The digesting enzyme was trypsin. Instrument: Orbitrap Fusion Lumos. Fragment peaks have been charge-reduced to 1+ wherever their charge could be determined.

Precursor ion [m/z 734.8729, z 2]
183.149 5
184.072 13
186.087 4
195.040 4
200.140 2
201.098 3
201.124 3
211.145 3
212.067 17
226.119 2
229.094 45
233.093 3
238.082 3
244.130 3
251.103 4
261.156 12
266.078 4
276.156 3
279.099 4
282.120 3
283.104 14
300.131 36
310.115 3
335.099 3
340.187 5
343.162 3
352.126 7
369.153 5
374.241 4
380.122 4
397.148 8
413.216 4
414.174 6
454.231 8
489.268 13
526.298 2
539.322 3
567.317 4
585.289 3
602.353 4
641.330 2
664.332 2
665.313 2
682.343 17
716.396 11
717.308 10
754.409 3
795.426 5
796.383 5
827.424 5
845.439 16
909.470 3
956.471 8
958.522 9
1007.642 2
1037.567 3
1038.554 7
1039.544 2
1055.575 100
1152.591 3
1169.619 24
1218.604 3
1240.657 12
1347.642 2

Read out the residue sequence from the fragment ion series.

The precursor at m/z 734.8729 with charge 2+ has a neutral mass of 1467.731 Da.

Take water plus a proton (19.018) as the start and read the y series from the C-terminus:
y2 261.156: +242.138 = a mass that would fit E + L/I, or K + N
y3 374.241: +113.085 = L/I
y4 489.268: +115.027 = D
y5 602.353: +113.085 = L/I
y6 716.396: +114.043 = N
y7 845.439: +129.043 = E
y8 958.522: +113.083 = L/I
y9 1055.575: +97.053 = P
y10 1169.619: +114.044 = N
y11 1240.657: +71.038 = A
What is left from the last y ion to MH+: 228.08 = a mass that would fit M + P, or N + N

With a proton (1.007) as the starting point, the b ladder from the N-terminus reads:
b2 229.094: +228.087 = a mass that would fit M + P, or N + N
b3 300.131: +71.037 = A
b4 414.174: +114.043 = N

Partial sequence: (228.087 Da)ANPLENLDL(242.138 Da). L stands for leucine or isoleucine, which have the same mass.

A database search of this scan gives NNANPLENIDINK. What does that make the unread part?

Gap 228.087 -> NN (228.086)
Gap 242.138 -> NK (242.138)
Calculated mass 1467.732 Da; observed 1467.731 Da.

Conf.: very strong, 99%
Annotation:
261.156,y2
374.241,y3
489.268,y4
602.353,y5
716.396,y6
845.439,y7
958.522,y8
1055.575,y9
1169.619,y10
1240.657,y11
229.094,b2
300.131,b3
414.174,b4
244.130,y2-NH3
827.424,y7-H2O
1037.567,y9-H2O
1038.554,y9-NH3
1152.591,y10-NH3
212.067,b2-NH3
282.120,b3-H2O
283.104,b3-NH3
397.148,b4-NH3
201.098,a2
183.149,internal PL-CO
186.087,internal NA
211.145,internal PL
340.187,internal PLE
343.162,internal NID
454.231,internal NPLE
567.317,internal PLENI
682.343,internal PLENID